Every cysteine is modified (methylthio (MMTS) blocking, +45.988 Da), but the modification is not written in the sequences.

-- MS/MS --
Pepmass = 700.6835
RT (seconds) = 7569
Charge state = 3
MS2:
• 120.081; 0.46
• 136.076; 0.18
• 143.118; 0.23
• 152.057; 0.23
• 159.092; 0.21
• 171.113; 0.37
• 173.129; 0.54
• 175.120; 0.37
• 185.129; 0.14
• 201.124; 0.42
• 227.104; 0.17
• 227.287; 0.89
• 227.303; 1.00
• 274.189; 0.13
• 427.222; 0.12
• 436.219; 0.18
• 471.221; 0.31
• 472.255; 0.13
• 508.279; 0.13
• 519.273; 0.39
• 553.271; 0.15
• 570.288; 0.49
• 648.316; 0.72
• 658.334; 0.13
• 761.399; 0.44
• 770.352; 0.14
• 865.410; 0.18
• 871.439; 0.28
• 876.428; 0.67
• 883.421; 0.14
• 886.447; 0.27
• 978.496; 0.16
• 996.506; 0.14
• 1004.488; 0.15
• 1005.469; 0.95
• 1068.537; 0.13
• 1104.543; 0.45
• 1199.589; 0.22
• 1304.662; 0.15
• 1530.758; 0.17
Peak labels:
175.120 y1 +R
274.189 y2 +V
519.273 y4 +NM
648.316 y5 +E
761.399 y6 +I
876.428 y7 +D
1005.469 y8 +Q[Deamidated]
1104.543 y9 +V
1304.662 y11 +SI
1530.758 y13 +PE
171.113 b2 +VA
570.288 b6
883.421 b9 +PES
996.506 b10 +I
865.410 b9-H2O
978.496 b10-H2O
143.118 a2
173.129 int SI-CO
201.124 int SI
227.104 int PE
427.222 int PESI
Candidate: VAVDGQPESIVQ[Deamidated]DIENMVR
Confidence: high
Mods: deamidation on Q12
Theoretical neutral mass: 2099.0205 Da
Intensity explained: 58%
Cleavages seen: 12 of 18
Order taken from the database: V1-A2, V3-Q6, P7-E8, N16-M17

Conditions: In terms of species, the sample is from Arabidopsis thaliana. Sample details: strain: Col-0; material: seedlings, 7-day-old; extract: streptavidin pull-down of biotinylated proteins, on-bead trypsin digest. For digestion, trypsin was used. Instrument used: Orbitrap Exploris 480. Fragmentation used: HCD.